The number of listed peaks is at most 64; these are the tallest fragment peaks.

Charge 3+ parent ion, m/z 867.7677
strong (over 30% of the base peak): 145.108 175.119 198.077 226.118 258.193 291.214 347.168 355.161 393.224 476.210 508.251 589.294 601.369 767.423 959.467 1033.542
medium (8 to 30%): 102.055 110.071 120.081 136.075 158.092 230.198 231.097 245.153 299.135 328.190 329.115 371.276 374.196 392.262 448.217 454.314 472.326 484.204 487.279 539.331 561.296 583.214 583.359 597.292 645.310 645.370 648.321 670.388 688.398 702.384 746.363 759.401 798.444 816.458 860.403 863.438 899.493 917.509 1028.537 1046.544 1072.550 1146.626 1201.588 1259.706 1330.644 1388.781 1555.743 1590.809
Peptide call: (+144.10)-LITESQTEPQEEIVNTHN(+0.98)AFR
Posterior probability: 99%
Alternatives: none in contention
Precursor mass error: -1.1 ppm; Matched intensity: 59%; Backbone bonds with an ion: 18 of 20; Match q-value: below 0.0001; Protein's organism: Mus musculus; Neutral mass: 2600.281 Da
Interpreted peaks: y3 at 393.224 | y1 at 175.119 | int. PQ at 226.118 | b4 at 601.369 | y4 at 508.251 | int. EPQ at 355.161 | y8 at 959.467 | b1 at 258.193 | intact tag at 145.108 | b3-H2O at 454.314 | int. EPQE at 484.204 | b2 at 371.276 | b5 at 688.398 | b7-H2O at 899.493 | y7 at 860.403 | b5-H2O at 670.388 | H immonium at 110.071 | b8 at 1046.544 | b8-H2O at 1028.537 | y9 at 1072.550 | y10 at 1201.588 | y6 at 746.363 | b3 at 472.326 | y11 at 1330.644 | y5 at 645.310 | y1-NH3 at 158.092 | b6-H2O at 798.444 | b6 at 816.458 | b7 at 917.509 | E immonium at 102.055 | a1 at 230.198 | b4-H2O at 583.359 | F immonium at 120.081 | int. TE at 231.097 | y13 at 1555.743

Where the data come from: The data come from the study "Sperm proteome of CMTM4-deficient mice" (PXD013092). Organism: Mus musculus. Sample details: material: sperm; itraq mix: Cmtm4 knockout and wild type. Enzyme used for proteolysis: trypsin. For these measurements the instrument was Q Exactive.